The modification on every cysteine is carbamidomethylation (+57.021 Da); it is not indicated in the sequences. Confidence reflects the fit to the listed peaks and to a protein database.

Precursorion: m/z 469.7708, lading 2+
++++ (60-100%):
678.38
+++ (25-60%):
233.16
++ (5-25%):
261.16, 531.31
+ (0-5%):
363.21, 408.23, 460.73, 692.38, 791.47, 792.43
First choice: FLFGDIVK [50%]; or FLFGDLVK [50%]
Mass alone cannot separate the I and L versions.
Measured neutral mass: 937.527 Da
Ion assignments (first sequence): y6 678.38 | a2 233.16 | b2 261.16 | y5 531.31 | b3 408.23 | y7 791.47 | b7 792.43

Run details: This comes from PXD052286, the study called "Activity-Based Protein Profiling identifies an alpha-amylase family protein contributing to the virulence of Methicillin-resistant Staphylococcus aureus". The origin of the sample is Staphylococcus aureus. Live cells labelled with biotinylated probes (2 µM) or DMSO, lysed in RIPA, streptavidin enrichment, on-bead trypsin digestion, C18 cleanup; nanoLC C18 60 min gradient, Orbitrap Exploris 480 DDA Top20; Proteome Discoverer 2.5. Sample details: strain: USA300 JE2; material: cells; medium: tryptic soy agar with 100 mM MgCl2; time: 24 h growth; extract: streptavidin enrichment of probe-labelled proteins. Enzyme used for proteolysis: trypsin. Fragmentation type: CID.